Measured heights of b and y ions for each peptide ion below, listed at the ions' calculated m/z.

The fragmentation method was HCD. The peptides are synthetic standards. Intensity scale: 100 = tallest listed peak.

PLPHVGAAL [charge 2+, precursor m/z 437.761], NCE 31
132.102 94 y1
203.139 49 y2
211.144 41 b2
223.132 6 b4 2+
272.666 10 b5 2+
301.176 70 b6 2+
336.695 59 b7 2+
372.214 8 b8 2+
430.266 16 y5
445.256 37 b4
544.324 9 b5
567.325 24 y6
601.346 16 b6
664.378 100 y7
672.383 38 b7
743.420 36 b8
777.462 9 y8

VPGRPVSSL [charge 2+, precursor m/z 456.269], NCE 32
132.102 19 y1
197.128 4 b2
219.134 19 y2
254.156 4 b5 2+
306.166 3 y3
406.735 100 y8 2+
410.251 3 b4
502.287 4 y5
507.304 13 b5
606.372 3 b6
658.388 2 y6
693.404 4 b7
715.410 46 y7
780.436 5 b8
812.462 82 y8

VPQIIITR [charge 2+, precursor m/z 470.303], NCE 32
175.119 51 y1
197.128 17 b2
276.167 8 y2
389.251 20 y3
420.769 100 y7 2+
502.335 52 y4
615.419 88 y5
743.477 81 y6
840.530 23 y7

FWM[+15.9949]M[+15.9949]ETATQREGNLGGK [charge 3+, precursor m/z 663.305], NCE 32
147.113 43 y1
204.134 24 y2
261.156 35 y3
334.155 35 b2
374.240 14 y4
481.190 8 b3
488.283 8 y5
530.281 15 y10 2+
545.304 8 y6
565.799 20 y11 2+
616.323 38 y12 2+
674.347 8 y7
680.844 53 y13 2+
754.362 71 y14 2+
827.880 100 y15 2+
920.919 9 y16 2+
958.506 6 y9
1059.554 11 y10
1130.591 10 y11
1231.639 8 y12
1360.682 10 y13

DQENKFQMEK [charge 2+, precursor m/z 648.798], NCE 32
147.113 84 y1
244.093 100 b2
276.155 27 y2
373.135 14 b3
407.196 48 y3
527.255 12 y8 2+
535.254 31 y4
591.285 30 y9 2+
682.323 81 y5
762.342 32 b6
810.418 14 y6
890.400 39 b7
924.461 64 y7
1053.503 75 y8

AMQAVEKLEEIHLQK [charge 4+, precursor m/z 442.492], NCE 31
147.113 71 y1
203.085 58 b2
263.161 54 y4 2+
275.171 46 y2
319.703 50 y5 2+
331.143 33 b3
379.892 4 y9 3+
384.224 8 y6 2+
388.255 79 y3
402.181 8 b4
422.907 8 y10 3+
448.745 17 y7 2+
455.929 33 y11 3+
479.608 54 y12 3+
505.287 46 y8 2+
522.295 8 y13 3+
525.314 100 y4
565.975 8 y14 3+
569.335 79 y9 2+
633.856 62 y10 2+
638.398 42 y5
683.390 58 y11 2+
718.909 88 y12 2+
767.441 50 y6
782.938 21 y13 2+
896.484 62 y7
1009.568 50 y8
1137.663 8 y9

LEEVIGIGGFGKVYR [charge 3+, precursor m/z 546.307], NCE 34
175.119 9 y1
243.134 65 b2
311.687 2 y5 2+
338.182 7 y2
372.177 30 b3
385.221 4 y6 2+
413.732 8 y7 2+
437.251 11 y3
442.243 47 y8 2+
471.245 7 b4
498.785 20 y9 2+
527.296 69 y10 2+
565.346 4 y4
583.838 51 y11 2+
584.329 32 b5
622.367 22 y5
633.372 10 y12 2+
697.893 11 y13 2+
762.414 4 y14 2+
769.436 9 y6
826.457 18 y7
883.478 100 y8
996.562 12 y9
1053.584 52 y10
1166.668 12 y11
1265.736 1 y12

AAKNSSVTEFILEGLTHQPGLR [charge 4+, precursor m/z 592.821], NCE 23
329.680 6 b7 2+
380.203 11 b8 2+
404.725 3 y7 2+
442.277 6 y4
444.725 14 b9 2+
489.778 34 y9 2+
494.281 11 y13 3+
518.259 20 b10 2+
537.295 3 y14 3+
554.299 40 y10 2+
559.283 9 b6
570.336 3 y5
570.977 11 y15 3+
574.801 11 b11 2+
610.841 100 y11 2+
631.343 3 b12 2+
658.352 17 b7
667.383 54 y12 2+
695.864 3 b13 2+
740.917 60 y13 2+
759.400 9 b8
805.438 23 y14 2+
855.962 29 y15 2+
888.442 14 b9
1035.510 14 b10
1148.595 3 b11

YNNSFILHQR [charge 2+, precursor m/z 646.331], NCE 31
175.119 25 y1
278.114 48 b2
303.178 34 y2
333.706 1 y5 2+
392.156 12 b3
407.240 2 y6 2+
440.236 67 y3
450.756 6 y7 2+
479.188 9 b4
507.778 19 y8 2+
553.320 100 y4
564.799 24 y9 2+
626.257 2 b5
666.405 94 y5
739.341 2 b6
813.473 68 y6
900.505 55 y7
989.484 2 b8
1014.548 63 y8
1128.591 12 y9

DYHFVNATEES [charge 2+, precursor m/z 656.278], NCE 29
106.050 53 y1
235.092 45 y2
279.098 2 b2
364.135 13 y3
388.672 6 b6 2+
416.156 81 b3
424.190 13 b7 2+
465.183 6 y4
474.714 17 b8 2+
517.233 4 y9 2+
536.220 4 y5
539.235 11 b9 2+
563.225 87 b4
603.757 4 b10 2+
662.293 89 b5
776.336 62 b6
847.373 100 b7
948.421 43 b8
1077.464 62 b9
1206.506 11 b10

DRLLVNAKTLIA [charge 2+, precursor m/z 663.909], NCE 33
203.139 25 y2
272.135 8 b2
316.223 3 y3
356.211 2 b6 2+
385.219 5 b3
391.730 3 b7 2+
417.271 2 y4
455.777 9 b8 2+
498.303 26 b4
506.301 100 b9 2+
562.843 84 b10 2+
597.372 49 b5
606.395 9 y11 2+
619.385 26 b11 2+
711.415 29 b6
730.446 1 y7
782.452 57 b7
910.547 58 b8
1011.595 11 b9
1124.679 8 b10

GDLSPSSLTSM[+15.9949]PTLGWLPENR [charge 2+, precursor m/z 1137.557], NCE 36
173.056 2 b2
175.119 16 y1
286.140 10 b3
289.162 35 y2
373.172 12 b4
418.204 3 y3
515.257 100 y4
557.257 2 b6
628.341 31 y5
644.289 4 b7
814.421 9 y6
858.420 2 b9
871.442 34 y7
984.526 12 y8
1085.574 5 y9
1182.627 80 y10
1416.694 4 y12